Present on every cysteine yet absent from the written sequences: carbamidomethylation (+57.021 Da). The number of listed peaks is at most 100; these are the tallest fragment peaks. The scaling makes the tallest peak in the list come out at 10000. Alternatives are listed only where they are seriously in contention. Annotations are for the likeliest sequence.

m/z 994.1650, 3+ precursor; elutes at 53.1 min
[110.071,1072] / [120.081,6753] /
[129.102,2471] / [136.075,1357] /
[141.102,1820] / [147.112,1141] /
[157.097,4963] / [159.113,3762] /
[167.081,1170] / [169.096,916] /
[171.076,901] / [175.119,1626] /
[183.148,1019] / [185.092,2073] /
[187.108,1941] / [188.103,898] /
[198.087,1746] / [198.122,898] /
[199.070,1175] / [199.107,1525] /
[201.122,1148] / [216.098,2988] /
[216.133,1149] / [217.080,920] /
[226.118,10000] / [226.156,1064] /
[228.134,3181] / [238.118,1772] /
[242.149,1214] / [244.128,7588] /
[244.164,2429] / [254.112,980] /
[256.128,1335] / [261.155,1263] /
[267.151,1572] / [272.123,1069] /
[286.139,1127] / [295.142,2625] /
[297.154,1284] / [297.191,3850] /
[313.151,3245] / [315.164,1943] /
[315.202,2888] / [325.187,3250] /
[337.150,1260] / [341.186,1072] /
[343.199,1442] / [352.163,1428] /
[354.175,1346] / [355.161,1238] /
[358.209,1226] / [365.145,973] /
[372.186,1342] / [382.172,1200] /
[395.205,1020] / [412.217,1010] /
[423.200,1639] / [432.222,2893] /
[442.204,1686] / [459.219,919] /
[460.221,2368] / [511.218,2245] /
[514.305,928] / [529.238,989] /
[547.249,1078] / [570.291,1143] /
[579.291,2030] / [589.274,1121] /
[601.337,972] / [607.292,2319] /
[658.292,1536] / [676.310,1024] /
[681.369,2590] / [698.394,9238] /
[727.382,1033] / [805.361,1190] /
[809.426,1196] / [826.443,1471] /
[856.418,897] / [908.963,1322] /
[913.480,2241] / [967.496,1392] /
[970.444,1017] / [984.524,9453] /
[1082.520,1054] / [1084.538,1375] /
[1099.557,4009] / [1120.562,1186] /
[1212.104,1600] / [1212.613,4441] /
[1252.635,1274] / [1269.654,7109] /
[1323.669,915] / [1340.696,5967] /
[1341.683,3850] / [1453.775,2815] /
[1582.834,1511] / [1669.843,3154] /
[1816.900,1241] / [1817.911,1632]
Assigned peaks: 120.081 = Imm-F; 129.102 = a2; 147.112 = y1; 157.097 = b2; 159.113 = SV-CO internal; 167.081 = SP-H2O internal; 169.096 = SV-H2O internal; 185.092 = SP internal; 187.108 = SV internal; 188.103 = QS-CO internal; 198.087 = QS-H2O internal; 199.070 = SE-H2O internal; 216.098 = QS internal; 216.133 = a3; 217.080 = SE internal; 226.118 = b3-H2O; 226.156 = y2-H2O; 228.134 = VQ internal; 238.118 = PSA-H2O internal; 242.149 = LAG internal; 244.128 = b3; 244.164 = y2; 254.112 = SPS-H2O internal; 256.128 = PSA internal; 267.151 = FF-CO internal; 272.123 = SPS internal; 286.139 = GLD internal; 295.142 = FF internal; 297.154 = SVQ-H2O internal; 313.151 = QSP internal; 315.164 = SVQ internal; 315.202 = a4; 325.187 = b4-H2O; 341.186 = y3-NH3; 343.199 = b4; 352.163 = GFF internal; 358.209 = y3; 372.186 = GSVQ internal; 382.172 = FFS internal; 412.217 = VQSP internal; 423.200 = AGFF internal; 460.221 = PSAGF internal; 511.218 = FFSE internal; 514.305 = y4; 601.337 = y5; 681.369 = y6-NH3; 698.394 = y6; 727.382 = y14 2+; 809.426 = y7-NH3; 826.443 = y7; 908.963 = y17 2+; 913.480 = y8; 967.496 = y9-NH3; 984.524 = y9; 1082.520 = y10-NH3; 1084.538 = y20 2+; 1099.557 = y10; 1212.104 = y23 2+; 1212.613 = y11; 1252.635 = y12-NH3; 1269.654 = y12; 1323.669 = y13-NH3; 1340.696 = y13; 1453.775 = y14; 1582.834 = y15; 1669.843 = y16; 1816.900 = y17; 1817.911 = y17 13C
Candidate sequences:
  VGSVQSPSAGFFFSELAGLDASQPSRNPK (0.99)
Modified residues: none
Precursor neutral mass: 2979.473 Da
Residues whose order the peaks leave open: V1-G2, Q5-S6, P7-A9, G10-F12

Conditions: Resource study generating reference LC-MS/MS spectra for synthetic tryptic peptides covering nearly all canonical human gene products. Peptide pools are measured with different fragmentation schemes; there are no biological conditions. The sample: run type: standard. Fragmented by HCD. Source: synthetic peptides.